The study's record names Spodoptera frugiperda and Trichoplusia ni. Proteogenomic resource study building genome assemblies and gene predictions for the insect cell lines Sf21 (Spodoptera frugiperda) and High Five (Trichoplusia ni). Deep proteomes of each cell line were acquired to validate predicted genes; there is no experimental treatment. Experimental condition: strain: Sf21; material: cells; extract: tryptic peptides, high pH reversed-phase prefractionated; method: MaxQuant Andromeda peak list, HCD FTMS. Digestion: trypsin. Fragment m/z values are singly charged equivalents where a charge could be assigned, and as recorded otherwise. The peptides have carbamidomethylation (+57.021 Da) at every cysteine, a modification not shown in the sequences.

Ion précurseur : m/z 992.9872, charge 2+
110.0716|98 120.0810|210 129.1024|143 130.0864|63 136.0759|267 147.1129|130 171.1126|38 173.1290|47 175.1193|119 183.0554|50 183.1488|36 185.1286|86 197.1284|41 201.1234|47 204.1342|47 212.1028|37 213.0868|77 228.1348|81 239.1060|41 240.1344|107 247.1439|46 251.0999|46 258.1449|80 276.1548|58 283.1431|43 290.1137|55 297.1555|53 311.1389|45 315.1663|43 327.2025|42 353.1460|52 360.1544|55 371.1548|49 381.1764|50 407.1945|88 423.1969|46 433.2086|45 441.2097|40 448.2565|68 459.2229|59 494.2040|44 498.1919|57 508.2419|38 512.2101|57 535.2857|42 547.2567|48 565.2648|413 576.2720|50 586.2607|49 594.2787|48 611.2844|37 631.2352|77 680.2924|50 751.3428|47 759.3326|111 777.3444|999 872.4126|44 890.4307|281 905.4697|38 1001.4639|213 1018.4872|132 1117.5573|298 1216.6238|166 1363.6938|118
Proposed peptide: GSIGGSYFVVQLPDGTMEK, high
Chemical formula: C88H137N21O29S
Bond coverage: 15 of 18
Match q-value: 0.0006
Peak assignments: 120.0810 imm F, 129.1024 y1-18, 130.0864 y1-17, 136.0759 imm Y, 147.1129 y1, 171.1126 int(IG), 173.1290 int(SI-28), 201.1234 int(SI), 213.0868 int(PD), 228.1348 int(VQ), 240.1344 b3-18, 247.1439 int(FV), 258.1449 b3, 276.1548 y2, 283.1431 int(YF-28), 297.1555 b4-18, 311.1389 int(YF), 315.1663 b4, 327.2025 int(VVQ), 371.1548 int(PDGT), 407.1945 y3, 441.2097 b6-18, 459.2229 b6, 508.2419 y4, 547.2567 y5-18, 565.2648 y5, 631.2352 int(PDGTME), 680.2924 y6, 751.3428 b8-18, 759.3326 y7-18, 777.3444 y7, 872.4126 y8-18, 890.4307 y8, 1001.4639 y9-17, 1018.4872 y9, 1117.5573 y10, 1216.6238 y11, 1363.6938 y12